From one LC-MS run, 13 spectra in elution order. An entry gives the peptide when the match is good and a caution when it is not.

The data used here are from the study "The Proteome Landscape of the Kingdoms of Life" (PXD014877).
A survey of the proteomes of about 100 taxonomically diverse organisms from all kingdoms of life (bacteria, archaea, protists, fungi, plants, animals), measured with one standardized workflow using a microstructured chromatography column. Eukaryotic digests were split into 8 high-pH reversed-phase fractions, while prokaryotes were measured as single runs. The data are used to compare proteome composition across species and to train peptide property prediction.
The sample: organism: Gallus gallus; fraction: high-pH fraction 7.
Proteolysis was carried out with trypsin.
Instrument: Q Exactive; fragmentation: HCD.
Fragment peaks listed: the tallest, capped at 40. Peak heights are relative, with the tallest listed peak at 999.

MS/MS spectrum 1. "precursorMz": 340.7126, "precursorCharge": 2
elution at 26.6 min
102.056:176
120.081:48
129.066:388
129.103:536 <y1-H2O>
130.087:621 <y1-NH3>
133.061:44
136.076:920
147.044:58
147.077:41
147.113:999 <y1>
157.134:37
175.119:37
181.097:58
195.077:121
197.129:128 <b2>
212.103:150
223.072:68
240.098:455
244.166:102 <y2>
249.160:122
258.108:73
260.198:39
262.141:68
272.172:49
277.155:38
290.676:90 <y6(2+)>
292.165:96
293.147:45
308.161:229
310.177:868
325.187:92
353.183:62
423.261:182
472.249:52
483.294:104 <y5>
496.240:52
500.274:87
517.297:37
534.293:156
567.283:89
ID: VPPAAPK with an M+1 precursor (prob. 0.90)
Theoretical neutral mass: 678.4065 Da
Bonds covered: 4 of 6
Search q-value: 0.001

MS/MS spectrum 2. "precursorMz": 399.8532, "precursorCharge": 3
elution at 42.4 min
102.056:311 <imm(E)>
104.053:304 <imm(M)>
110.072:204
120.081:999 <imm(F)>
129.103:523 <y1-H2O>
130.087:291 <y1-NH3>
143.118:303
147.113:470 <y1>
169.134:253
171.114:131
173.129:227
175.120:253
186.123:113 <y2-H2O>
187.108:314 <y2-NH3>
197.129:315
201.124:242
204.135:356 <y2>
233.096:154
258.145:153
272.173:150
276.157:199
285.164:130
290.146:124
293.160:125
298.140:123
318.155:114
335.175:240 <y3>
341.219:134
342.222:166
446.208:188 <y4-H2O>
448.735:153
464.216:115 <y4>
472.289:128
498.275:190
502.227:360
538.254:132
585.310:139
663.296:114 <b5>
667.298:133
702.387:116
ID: FEK(+58.01)EAAEMGK (prob. 0.70); something else (prob. 0.30)

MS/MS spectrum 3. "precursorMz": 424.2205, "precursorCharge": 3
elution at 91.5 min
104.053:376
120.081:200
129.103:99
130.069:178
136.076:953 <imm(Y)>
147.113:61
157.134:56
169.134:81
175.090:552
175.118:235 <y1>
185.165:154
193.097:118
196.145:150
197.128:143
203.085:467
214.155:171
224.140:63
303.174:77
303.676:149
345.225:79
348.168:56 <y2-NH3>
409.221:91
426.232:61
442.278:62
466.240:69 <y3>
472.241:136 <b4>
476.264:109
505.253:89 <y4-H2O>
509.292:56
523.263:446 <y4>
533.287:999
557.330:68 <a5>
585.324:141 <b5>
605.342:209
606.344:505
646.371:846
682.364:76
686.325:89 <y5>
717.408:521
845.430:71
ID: KLDDLYGTW(+3.99)R (prob. 0.90)
Theoretical neutral mass: 1269.6354 Da
Error: +3.4 ppm
Bonds covered: 5 of 9
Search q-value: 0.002

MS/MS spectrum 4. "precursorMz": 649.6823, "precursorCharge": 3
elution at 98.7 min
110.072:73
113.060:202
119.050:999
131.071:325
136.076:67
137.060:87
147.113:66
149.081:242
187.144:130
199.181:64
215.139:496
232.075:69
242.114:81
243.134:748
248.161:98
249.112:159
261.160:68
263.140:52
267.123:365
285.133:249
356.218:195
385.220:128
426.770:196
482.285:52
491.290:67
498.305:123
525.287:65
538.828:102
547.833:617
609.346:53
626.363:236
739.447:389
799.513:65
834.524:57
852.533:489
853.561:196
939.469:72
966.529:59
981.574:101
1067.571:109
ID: no peptide assigned

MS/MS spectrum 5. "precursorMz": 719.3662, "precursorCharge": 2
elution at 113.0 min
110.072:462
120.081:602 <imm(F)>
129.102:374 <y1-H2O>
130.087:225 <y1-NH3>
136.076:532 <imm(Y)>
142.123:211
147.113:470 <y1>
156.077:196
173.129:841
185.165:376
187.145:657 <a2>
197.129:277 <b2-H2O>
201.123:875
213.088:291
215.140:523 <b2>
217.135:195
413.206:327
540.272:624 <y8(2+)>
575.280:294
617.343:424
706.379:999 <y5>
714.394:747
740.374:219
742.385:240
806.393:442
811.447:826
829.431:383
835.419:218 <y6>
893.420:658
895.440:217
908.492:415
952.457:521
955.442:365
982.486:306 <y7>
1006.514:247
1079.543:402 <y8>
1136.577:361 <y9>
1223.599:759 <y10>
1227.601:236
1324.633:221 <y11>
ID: ITSGPFEPE(+57.02)LYK (prob. 0.70); something else (prob. 0.30)

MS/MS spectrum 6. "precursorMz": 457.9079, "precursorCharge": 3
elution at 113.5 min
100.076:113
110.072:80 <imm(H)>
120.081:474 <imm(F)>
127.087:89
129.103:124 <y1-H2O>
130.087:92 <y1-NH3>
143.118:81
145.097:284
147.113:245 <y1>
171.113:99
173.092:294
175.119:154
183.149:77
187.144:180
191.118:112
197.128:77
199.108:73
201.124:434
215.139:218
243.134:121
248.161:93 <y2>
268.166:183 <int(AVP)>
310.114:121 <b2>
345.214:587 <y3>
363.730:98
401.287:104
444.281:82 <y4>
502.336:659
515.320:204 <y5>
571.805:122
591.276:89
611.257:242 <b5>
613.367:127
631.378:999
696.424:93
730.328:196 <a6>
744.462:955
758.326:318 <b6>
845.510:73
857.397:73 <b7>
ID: DH(+57.02)PFGFVAVPTK (prob. 0.55); (+57.02)-DHPFGFVAVPTK (prob. 0.10); something else (prob. 0.35)
The doubt is over which residue is modified.

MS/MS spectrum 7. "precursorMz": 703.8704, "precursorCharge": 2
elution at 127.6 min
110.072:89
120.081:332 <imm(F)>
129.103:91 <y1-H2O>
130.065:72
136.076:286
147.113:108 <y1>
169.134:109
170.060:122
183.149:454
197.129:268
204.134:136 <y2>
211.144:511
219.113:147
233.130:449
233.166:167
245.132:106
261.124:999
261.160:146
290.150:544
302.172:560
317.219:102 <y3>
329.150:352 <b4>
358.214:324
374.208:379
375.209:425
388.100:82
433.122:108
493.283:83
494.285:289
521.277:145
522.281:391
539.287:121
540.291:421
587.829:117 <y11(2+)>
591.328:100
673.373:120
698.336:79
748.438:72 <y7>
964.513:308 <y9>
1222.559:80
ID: SGSPITDGNFILGK with an M+1 precursor (prob. 0.99)
Theoretical neutral mass: 1404.7249 Da
Bonds covered: 7 of 13
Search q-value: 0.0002

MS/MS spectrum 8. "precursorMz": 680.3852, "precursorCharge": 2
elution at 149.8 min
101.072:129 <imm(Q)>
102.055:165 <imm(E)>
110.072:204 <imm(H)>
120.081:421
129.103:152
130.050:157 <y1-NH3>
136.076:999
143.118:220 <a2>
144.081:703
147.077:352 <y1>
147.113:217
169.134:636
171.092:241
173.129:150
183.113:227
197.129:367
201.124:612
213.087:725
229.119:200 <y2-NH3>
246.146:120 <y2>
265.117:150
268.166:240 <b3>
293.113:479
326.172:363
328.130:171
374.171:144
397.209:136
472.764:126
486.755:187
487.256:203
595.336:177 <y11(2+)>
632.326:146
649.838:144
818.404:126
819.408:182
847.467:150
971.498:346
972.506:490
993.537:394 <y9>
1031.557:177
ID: GLPVAELPHSLVQ (prob. 0.75); something else (prob. 0.25)

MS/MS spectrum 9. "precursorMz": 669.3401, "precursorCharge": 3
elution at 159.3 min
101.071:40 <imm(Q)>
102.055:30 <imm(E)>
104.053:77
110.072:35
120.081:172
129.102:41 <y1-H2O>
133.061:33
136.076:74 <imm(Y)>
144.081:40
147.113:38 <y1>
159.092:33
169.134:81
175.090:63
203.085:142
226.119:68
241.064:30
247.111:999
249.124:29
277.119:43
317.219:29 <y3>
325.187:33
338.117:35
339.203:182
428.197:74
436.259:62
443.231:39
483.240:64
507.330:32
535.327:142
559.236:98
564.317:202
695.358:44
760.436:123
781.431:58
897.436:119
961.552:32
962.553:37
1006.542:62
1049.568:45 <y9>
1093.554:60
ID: DC(+57.02)GVGQININENYLVGLK (prob. 0.55); something else (prob. 0.45)

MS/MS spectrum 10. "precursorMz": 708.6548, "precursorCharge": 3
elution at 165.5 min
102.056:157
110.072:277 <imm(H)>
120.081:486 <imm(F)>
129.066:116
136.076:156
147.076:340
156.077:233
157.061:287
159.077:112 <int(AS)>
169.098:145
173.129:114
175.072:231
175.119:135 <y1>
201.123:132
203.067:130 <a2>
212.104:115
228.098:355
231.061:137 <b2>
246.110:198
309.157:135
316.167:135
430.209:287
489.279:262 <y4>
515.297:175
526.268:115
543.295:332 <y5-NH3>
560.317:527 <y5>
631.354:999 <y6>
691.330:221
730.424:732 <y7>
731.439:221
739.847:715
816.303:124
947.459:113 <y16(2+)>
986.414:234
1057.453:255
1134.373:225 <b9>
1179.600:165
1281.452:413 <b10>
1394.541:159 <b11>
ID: DDDSNFH(+57.02)MDFIVAASNLR (prob. 0.30); something else (prob. 0.70)

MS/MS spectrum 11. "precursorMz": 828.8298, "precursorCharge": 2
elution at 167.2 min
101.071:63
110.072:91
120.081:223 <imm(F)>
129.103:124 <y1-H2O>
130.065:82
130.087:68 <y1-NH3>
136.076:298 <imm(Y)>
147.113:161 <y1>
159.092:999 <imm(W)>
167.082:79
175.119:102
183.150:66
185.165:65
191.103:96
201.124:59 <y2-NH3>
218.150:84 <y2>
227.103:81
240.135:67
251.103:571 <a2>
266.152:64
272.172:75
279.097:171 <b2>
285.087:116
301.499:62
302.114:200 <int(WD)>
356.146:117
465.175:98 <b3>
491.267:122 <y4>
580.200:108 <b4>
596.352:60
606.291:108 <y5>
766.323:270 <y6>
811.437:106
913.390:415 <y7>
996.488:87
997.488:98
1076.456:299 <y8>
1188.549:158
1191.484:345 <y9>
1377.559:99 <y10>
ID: DYWDYFC(+57.02)DC(+57.02)LAK with an M+1 precursor (prob. 0.99)
Theoretical neutral mass: 1654.6432 Da
Bonds covered: 9 of 11
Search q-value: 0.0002

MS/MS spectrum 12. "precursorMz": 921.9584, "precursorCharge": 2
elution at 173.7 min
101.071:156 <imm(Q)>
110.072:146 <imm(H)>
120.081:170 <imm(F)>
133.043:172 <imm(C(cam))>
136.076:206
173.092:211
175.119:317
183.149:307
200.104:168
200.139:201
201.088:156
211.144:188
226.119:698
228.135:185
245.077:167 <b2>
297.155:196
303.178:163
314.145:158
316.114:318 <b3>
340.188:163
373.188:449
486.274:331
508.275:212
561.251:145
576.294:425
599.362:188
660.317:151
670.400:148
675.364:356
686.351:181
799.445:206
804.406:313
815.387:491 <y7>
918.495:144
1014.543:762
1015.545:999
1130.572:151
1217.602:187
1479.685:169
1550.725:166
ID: DEALSQLTGIPGC(+57.02)VFVH (prob. 0.30); something else (prob. 0.70)

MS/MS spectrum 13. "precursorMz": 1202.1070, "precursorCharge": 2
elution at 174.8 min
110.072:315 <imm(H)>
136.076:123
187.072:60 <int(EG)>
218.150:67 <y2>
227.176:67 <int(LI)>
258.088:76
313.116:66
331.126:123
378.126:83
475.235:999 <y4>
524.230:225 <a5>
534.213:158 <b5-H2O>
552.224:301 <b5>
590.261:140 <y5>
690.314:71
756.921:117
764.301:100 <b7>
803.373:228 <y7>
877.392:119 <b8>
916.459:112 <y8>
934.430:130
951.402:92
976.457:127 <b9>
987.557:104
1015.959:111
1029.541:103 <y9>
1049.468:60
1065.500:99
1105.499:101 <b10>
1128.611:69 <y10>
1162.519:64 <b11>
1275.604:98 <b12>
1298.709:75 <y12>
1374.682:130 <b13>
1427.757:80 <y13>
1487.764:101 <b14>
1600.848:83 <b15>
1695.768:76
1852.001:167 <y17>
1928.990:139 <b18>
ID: C(+39.99)ALSHPDLVEGLVLINVDPC(+57.02)AK (prob. 0.70); something else (prob. 0.30)